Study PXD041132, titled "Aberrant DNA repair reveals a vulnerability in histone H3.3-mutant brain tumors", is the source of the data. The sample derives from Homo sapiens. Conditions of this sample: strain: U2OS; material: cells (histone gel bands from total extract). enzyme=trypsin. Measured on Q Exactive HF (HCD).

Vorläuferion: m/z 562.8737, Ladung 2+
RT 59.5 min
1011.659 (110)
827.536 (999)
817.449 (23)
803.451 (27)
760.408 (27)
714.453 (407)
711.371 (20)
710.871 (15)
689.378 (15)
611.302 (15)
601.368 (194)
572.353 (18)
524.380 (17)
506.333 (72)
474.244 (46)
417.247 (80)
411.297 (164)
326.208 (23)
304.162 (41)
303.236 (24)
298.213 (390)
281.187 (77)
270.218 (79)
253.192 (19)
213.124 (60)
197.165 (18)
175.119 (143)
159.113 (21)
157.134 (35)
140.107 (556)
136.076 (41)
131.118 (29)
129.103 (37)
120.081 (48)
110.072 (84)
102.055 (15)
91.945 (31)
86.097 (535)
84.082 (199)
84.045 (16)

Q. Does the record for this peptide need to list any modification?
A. Yes. What should be reported: propionylation on K2 and propionylation on K5.

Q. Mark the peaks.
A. y1 +R (175.119) | y2 +E (304.162) | y3 +L (417.247) | y4 +K[+56.0262] (601.368) | y5 +L (714.453) | y6 +L (827.536) | y7 +K[+56.0262] (1011.659) | y7^2+ (506.333) | b2 +LK[+56.0262] (298.213) | b3 +L (411.297) | b4 +L (524.380) | b2-NH3 (281.187) | a2 (270.218) | imm. E-H2O (84.045) | imm. L/I (86.097) | imm. E (102.055)

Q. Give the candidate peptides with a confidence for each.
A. LK[+56.0262]LLK[+56.0262]LER
Probability correct: 90%